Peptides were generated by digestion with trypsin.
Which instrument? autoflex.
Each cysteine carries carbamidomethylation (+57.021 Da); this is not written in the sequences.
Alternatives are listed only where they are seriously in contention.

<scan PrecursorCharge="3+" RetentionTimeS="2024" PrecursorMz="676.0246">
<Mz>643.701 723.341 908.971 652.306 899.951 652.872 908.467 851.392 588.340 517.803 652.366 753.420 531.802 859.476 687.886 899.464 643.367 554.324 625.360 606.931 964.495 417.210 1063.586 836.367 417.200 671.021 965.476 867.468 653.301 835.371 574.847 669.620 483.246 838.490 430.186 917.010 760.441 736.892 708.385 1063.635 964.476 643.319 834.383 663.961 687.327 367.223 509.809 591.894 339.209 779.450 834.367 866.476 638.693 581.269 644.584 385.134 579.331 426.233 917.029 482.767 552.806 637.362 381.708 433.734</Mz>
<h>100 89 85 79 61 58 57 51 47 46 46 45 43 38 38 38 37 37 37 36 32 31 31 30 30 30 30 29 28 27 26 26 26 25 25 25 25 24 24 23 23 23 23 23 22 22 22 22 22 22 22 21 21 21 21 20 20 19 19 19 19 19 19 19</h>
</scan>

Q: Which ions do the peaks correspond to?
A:
ion	m/z
b3	339.21
b7-NH3²⁺	381.71
y8-H2O²⁺	417.20
b4	426.23
b8²⁺	433.73
b10²⁺	531.80
b5	554.32
b11-H2O²⁺	579.33
y5	581.27
b11²⁺	588.34
y7-H3PO4	625.36
prec-H3PO4³⁺	643.37
y6	652.31
b12²⁺	652.37
b12²⁺ 13C	652.87
b13²⁺	687.89
y7	723.34
y14²⁺	736.89
y8-H3PO4	753.42
b7	779.45
y8-NH3	834.38
y8	851.39
y17-H3PO4²⁺	859.48
b8	866.48
y17-H2O²⁺	899.46
y17-NH3²⁺	899.95
y17²⁺	908.47
y17²⁺ 13C	908.97
y9	964.50

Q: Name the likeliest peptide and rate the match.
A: PIQSKPQSPVIQAAAVS[+79.9663]PK
Reliability: confident, 99%

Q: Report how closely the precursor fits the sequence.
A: The computed m/z is 676.0293; the error is therefore -6.9 ppm.

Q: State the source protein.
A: Brefeldin A-inhibited guanine nucleotide-exchange protein 2 (ARFGEF2, Q9Y6D5), residues 211 to 229.